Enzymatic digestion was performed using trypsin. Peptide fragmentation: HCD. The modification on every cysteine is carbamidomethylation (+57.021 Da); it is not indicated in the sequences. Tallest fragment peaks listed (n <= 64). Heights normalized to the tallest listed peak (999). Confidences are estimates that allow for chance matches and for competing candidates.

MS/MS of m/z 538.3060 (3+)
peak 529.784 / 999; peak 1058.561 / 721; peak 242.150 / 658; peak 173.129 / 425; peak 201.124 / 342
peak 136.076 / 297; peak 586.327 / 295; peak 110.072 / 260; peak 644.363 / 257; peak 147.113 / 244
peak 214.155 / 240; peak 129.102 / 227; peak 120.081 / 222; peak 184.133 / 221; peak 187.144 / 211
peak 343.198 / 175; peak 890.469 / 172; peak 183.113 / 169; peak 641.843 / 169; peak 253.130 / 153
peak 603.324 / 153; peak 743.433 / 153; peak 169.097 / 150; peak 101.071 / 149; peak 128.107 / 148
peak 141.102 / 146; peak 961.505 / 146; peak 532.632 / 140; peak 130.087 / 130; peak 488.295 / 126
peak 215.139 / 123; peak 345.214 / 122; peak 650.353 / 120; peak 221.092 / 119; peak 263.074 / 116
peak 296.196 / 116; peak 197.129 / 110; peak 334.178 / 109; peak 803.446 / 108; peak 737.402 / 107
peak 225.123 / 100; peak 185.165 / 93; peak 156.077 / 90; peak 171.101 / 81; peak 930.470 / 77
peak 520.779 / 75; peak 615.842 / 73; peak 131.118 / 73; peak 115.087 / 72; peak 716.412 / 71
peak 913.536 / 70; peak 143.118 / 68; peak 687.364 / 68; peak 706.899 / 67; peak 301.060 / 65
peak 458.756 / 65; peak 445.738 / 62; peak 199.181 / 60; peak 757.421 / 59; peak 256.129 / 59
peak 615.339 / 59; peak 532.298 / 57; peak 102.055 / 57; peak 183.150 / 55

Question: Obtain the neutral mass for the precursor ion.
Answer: 1611.896 Da, found by subtracting 1.00728 from the m/z and multiplying the difference by 3.

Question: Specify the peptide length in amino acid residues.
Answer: It has 15 residues.

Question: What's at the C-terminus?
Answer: K (lysine).

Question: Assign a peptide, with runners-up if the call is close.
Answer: VTLQIPASSLDANRK, probability 99%

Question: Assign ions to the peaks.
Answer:
mz,ion
529.78,y10(2+)
1058.56,y10
242.15,int(LQ)
173.13,a2
201.12,b2
586.33,y11(2+)
147.11,y1
214.16,int(LQ-CO)
129.10,y1-H2O
187.14,int(TL-CO)
343.20,int(TLQ)
890.47,y8
183.11,b2-H2O
641.84,y12-NH3(2+)
603.32,y5
169.10,int(PA)
101.07,immonium Q
141.10,int(PA-CO)
961.51,y9
532.63,parent-NH3(3+)
130.09,y1-NH3
488.30,y4
215.14,int(TL)
650.35,y12(2+)
296.20,b3-H2O
197.13,int(TL-H2O)
803.45,y7
520.78,y10-H2O(2+)
716.41,y6
706.90,y13(2+)
445.74,y8(2+)
757.42,y14(2+)
256.13,int(PAS)
532.30,parent-H2O(3+)